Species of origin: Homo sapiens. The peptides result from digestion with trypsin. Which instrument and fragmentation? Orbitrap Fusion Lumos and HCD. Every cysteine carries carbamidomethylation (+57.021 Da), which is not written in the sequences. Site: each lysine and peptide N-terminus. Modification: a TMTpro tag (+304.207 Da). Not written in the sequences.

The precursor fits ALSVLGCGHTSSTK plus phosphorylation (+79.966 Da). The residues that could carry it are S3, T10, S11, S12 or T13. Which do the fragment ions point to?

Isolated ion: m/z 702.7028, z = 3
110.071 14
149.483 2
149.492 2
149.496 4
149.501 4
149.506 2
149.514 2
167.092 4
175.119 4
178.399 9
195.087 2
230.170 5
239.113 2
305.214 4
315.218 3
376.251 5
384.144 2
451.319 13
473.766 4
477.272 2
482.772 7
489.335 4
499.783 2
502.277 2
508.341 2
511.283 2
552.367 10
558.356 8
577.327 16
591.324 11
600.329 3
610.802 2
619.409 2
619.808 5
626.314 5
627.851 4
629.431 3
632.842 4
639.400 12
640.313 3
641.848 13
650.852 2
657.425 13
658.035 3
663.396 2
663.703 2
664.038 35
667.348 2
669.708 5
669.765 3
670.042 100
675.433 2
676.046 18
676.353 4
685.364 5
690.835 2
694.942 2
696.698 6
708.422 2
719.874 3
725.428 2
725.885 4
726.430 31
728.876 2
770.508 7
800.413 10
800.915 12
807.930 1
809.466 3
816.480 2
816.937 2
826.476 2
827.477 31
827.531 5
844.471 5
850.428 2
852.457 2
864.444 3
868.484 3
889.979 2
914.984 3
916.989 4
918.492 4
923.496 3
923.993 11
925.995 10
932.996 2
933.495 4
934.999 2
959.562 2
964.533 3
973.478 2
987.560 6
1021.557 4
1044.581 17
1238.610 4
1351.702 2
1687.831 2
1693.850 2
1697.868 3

Site assignment: S3 (ALS[+79.9663]VLGCGHTSSTK). For y6++ at 482.772, y9++ at 619.808 and y5 at 827.477, S3 gives a match and placement on T10 gives none. The site that agrees with y6++ at 482.772, y4 at 726.430 and y5 at 827.477 is S3 and not S11. On the basis of y3 at 639.400, y4 at 726.430 and y5 at 827.477, the site that fits is S3, not S12.

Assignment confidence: 99%
Annotation: 451.319 = y1; 552.367 = y2; 639.400 = y3; 726.430 = y4; 827.477 = y5; 964.533 = y6; 482.772 = y6++; 1021.557 = y7; 511.283 = y7++; 1238.610 = y9; 619.808 = y9++; 1351.702 = y10; 676.353 = y10++; 725.885 = y11++; 376.251 = b1; 489.335 = b2; 868.484 = b5; 640.313 = b9++; 690.835 = b10++; 708.422 = y4-H2O; 809.466 = y5-H2O; 473.766 = y6-H2O++; 502.277 = y7-H2O++; 610.802 = y9-H2O++; 667.348 = y10-H2O++; 816.937 = y13-H3PO4++; 558.356 = b3-H3PO4; 657.425 = b4-H3PO4; 770.508 = b5-H3PO4; 827.531 = b6-H3PO4; 987.560 = b7-H3PO4; 1044.581 = b8-H3PO4; 591.324 = b9-H3PO4++; 641.848 = b10-H3PO4++; 685.364 = b11-H3PO4++; 728.876 = b12-H3PO4++; 670.042 = precursor-H3PO4+++; 696.698 = precursor-H2O+++; 167.092 = int GH-CO; 195.087 = int GH; 239.113 = int HT; 110.071 = H immonium; 305.214 = intact tag